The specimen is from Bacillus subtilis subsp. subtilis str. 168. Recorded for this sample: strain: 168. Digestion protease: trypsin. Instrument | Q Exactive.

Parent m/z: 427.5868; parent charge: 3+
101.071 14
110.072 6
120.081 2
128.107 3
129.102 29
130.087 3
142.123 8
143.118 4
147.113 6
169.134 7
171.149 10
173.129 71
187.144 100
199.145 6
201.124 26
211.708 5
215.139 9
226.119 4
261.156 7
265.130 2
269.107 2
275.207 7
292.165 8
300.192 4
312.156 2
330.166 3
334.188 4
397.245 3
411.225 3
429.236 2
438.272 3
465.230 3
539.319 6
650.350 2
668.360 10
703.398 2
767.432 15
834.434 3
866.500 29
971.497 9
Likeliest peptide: TITVVVETYKK
Chance of being right: 99%
Modifications: none | Error: -0.1 ppm | Intensity explained: 82% | Protein match: Small ribosomal subunit protein uS17 (rpsQ, P12874) | Taxon: Bacillus subtilis | Observed mass: 1279.739 Da
Fragment assignments: 129.102 is y1-H2O, 130.087 is y1-NH3, 147.113 is y1, 171.149 is int. VV-CO, 173.129 is int. TV-CO, 187.144 is a2, 199.145 is int. VV, 201.124 is int. TV, 215.139 is b2, 261.156 is y4-H2O(2+), 275.207 is y2, 292.165 is int. YK, 300.192 is int. TVV, 312.156 is int. VET-H2O, 330.166 is int. VET, 397.245 is b4-H2O, 429.236 is int. VVET, 438.272 is y3, 539.319 is y4, 650.350 is y5-H2O, 668.360 is y5, 767.432 is y6, 866.500 is y7